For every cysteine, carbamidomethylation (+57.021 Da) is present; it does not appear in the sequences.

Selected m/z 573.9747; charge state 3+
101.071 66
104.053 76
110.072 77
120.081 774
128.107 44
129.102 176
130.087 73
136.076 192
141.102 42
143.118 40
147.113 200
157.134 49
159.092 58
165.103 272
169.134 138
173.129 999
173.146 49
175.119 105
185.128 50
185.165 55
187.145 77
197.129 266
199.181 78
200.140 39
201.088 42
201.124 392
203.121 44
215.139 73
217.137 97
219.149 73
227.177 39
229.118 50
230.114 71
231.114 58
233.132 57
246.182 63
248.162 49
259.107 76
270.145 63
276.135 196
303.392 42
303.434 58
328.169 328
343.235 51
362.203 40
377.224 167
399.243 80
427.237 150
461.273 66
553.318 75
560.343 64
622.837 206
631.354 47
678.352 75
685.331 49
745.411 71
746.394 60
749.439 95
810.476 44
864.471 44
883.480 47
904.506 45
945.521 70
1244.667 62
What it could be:
1. SIFQPSSYHIVVNTK, probability 99%
Formula: C79H122N20O23 | Error: +1.8 ppm | Intensity explained: 50% | Bonds covered: 7 of 14 | From protein: Mucin-2 (Muc2, Q80Z19) | Position in protein: 481-495 | Species: Mus musculus | Neutral mass: 1718.902 Da | Cleavage: one end was not made by the enzyme
Peak identities: 101.071 [Imm-Q], 110.072 [Imm-H], 120.081 [Imm-F], 129.102 [y1-H2O+], 130.087 [y1-NH3+], 136.076 [Imm-Y], 147.113 [y1+], 173.129 [a2+], 201.124 [b2+], 248.162 [y2+], 276.135 [int(FQ)], 362.203 [y3+], 461.273 [y4+], 560.343 [y5+], 622.837 [y11++], 678.352 [y12-NH3++], 685.331 [int(PSSYHI)], 1244.667 [y11+]

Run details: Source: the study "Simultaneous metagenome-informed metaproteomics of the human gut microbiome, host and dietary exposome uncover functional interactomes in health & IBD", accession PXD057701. Species in the dataset: Homo sapiens and Mus musculus. The digest was prepared with trypsin. Fragmentation method: HCD.